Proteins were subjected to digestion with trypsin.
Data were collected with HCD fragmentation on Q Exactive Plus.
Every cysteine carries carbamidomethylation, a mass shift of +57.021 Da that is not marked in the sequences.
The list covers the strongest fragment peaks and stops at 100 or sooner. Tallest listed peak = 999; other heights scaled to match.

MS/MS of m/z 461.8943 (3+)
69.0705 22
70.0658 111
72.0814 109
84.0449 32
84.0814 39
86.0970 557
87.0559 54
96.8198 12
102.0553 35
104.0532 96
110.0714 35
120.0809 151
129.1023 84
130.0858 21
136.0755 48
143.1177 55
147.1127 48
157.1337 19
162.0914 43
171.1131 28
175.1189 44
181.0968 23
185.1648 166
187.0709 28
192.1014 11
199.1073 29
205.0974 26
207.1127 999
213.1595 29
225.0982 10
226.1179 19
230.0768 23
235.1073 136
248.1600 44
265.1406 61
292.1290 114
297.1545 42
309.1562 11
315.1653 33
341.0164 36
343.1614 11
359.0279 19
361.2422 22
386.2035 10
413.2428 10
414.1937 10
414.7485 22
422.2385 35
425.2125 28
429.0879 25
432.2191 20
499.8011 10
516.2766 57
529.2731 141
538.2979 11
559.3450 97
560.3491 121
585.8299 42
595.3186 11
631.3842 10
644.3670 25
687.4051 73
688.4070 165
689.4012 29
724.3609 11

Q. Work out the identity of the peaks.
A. 175.12 y1, 432.22 y3, 529.27 y4, 265.14 y4^2, 225.10 b2, 425.21 b4, 538.30 b5, 595.32 b6, 724.36 b7, 70.07 immonium P, 84.04 immonium E-H2O, 86.10 immonium L/I, 102.06 immonium E, 104.05 immonium M, 110.07 immonium H

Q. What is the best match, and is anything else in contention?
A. HSSLLGEMPQER
Estimated probability: 99%
Alternatives: n/a
Probable second peptide in the scan: SFGAPTITK (2+), giving 147.11 y1, 235.11 b2, 248.16 y2, 292.13 b3, 361.24 y3, 559.35 y5, 687.41 y7